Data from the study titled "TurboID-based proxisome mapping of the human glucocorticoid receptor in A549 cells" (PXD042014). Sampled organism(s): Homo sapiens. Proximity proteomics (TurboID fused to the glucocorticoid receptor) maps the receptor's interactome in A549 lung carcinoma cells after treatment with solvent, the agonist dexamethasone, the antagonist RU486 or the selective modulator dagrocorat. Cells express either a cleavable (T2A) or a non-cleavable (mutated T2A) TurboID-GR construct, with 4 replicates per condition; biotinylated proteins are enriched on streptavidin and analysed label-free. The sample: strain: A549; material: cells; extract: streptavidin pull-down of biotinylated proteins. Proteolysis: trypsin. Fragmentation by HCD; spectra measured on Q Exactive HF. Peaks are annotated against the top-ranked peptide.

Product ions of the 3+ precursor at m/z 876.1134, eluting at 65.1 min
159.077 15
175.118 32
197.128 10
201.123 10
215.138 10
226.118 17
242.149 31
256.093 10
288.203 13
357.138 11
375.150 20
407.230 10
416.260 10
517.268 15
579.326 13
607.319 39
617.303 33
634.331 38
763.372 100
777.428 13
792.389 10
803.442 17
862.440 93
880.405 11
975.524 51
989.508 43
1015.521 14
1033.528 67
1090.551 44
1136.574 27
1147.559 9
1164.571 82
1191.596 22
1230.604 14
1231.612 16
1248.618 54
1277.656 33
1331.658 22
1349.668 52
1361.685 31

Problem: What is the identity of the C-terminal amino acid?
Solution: R, arginine.

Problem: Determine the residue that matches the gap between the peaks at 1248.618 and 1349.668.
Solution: Observed difference: 101.050. Matching residue: threonine (T). Residue mass: 101.048.

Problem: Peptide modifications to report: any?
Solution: Yes, report dioxidation on W19.

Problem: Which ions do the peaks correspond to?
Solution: 175.12 [y1 +R], 288.20 [y2 +L], 416.26 [y3 +Q], 634.33 [y4 +W[+31.9898]], 763.37 [y5 +E], 862.44 [y6 +V], 975.52 [y7 +L], 1090.55 [y8 +D], 1191.60 [y9 +T], 1248.62 [y10 +G], 1349.67 [y11 +T], 242.15 [b2 +LQ], 607.32 [b5 +VEH], 803.44 [b7 +PV], 1033.53 [b9 +TE], 517.27 [b9++], 1164.57 [b10 +M], 1277.66 [b11 +I], 617.30 [y4-NH3], 1230.60 [y10-H2O], 1331.66 [y11-H2O], 1015.52 [b9-H2O], 1361.69 [b12-NH3], 579.33 [a5], 1136.57 [a10], 159.08 [int TG], 197.13 [int PV], 201.12 [int VT], 215.14 [int IT], 375.15 [int TGTD], 1231.61 [y10-H2O 13C]

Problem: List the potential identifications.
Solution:
  LQVEHPVTEMITGTDLVEW[+31.9898]QLR: 90%

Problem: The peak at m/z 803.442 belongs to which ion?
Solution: The m/z 803.442 peak is b7, meaning the first 7 residues (LQVEHPV), charge 1+.

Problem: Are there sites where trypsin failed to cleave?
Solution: There are none.